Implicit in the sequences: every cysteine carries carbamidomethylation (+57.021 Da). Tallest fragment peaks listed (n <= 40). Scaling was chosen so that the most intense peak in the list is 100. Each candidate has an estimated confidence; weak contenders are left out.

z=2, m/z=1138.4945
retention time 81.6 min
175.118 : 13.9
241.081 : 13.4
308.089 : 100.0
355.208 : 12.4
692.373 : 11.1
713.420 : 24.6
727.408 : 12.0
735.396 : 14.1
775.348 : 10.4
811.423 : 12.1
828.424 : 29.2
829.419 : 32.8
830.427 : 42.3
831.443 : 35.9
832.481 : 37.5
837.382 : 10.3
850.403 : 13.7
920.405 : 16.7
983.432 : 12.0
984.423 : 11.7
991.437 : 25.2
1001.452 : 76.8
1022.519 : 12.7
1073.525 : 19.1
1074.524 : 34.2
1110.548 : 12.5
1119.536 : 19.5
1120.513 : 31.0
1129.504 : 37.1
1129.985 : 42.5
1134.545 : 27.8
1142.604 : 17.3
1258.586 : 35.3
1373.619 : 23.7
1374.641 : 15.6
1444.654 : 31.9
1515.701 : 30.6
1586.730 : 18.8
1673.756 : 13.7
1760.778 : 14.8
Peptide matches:
* EEEQSSAAADEKPEEEGNAQK: 90%
Error: +0.9 ppm; Matched intensity: 34%; Bonds covered: 9 of 20; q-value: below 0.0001; Species: Danio rerio; Measured neutral mass: 2274.974 Da
Ion assignments: b2-H2O at 241.081 | y7 at 775.348 | y16(2+) at 837.382 | y9-H2O at 983.432 | y9-NH3 at 984.423 | y9 at 1001.452 | parent-NH3(2+) at 1129.985 | y11 at 1258.586 | y12 at 1373.619 | y13 at 1444.654 | y14 at 1515.701 | y15 at 1586.730 | y16 at 1673.756 | y17 at 1760.778

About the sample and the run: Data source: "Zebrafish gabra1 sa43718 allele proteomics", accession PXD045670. The sample was sourced from Danio rerio. Proteomics of whole brain homogenates from zebrafish larvae carrying the gabra1 sa43718 nonsense allele compared with wildtype siblings. Pools of nine brains per genotype with two biological replicates were analysed to find proteins with abnormal expression after loss of gabra1 function. Sample details: material: whole brain homogenate. enzyme=trypsin. Instrument for these spectra: Q Exactive.